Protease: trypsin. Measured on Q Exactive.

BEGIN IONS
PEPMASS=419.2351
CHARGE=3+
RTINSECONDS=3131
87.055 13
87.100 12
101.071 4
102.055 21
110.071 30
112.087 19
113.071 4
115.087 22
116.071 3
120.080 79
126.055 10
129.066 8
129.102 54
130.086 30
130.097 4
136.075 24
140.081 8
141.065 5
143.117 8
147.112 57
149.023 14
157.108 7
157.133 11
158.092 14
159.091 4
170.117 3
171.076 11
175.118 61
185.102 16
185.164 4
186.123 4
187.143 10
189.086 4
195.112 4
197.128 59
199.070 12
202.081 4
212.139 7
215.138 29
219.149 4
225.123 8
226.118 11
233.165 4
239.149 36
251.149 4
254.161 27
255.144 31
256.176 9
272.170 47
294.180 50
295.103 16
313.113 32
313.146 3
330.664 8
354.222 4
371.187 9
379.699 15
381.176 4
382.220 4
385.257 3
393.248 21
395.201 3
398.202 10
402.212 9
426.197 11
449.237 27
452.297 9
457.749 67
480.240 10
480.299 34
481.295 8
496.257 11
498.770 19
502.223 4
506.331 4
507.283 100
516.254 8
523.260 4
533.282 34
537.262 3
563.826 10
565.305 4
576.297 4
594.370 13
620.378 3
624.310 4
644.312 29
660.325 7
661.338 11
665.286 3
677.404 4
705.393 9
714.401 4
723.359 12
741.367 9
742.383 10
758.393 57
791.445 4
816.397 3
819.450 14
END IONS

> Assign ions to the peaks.
175.118: y1 +R
272.170: y2 +P
533.282: y4 +NF
661.338: y5 +Q
758.393: y6 +P
379.699: y6(2+)
457.749: y7(2+) +R
507.283: y8(2+) +V
563.826: y9(2+) +L
157.108: y1-H2O
158.092: y1-NH3
254.161: y2-H2O
255.144: y2-NH3
402.212: y3-NH3
516.254: y4-NH3
644.312: y5-NH3
741.367: y6-NH3
371.187: y6-NH3(2+)
449.237: y7-NH3(2+)
498.770: y8-NH3(2+)
225.123: b2-H2O
819.450: b7-H2O
102.055: a1
215.138: a2
226.118: internal-PQ
256.176: internal-VR
382.220: internal-RPQ
496.257: internal-RPQN
87.055: N immonium
101.071: Q immonium
112.087: R-NH3 immonium
120.080: F immonium

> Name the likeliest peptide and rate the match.
ELVRPQNFPR (secure)

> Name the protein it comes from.
Winged helix-turn-helix domain-containing protein (MEDL_20272, A0A8S3RBI2), residues 169 to 178; it is shared, with other genes numbering 1.

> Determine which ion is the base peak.
The peak at m/z 507.283 belongs to y8(2+), i.e. the last 8 residues (VRPQNFPR), charge 2+.

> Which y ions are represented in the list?
y1, y2, y4, y5, y6, y7, y8 and y9.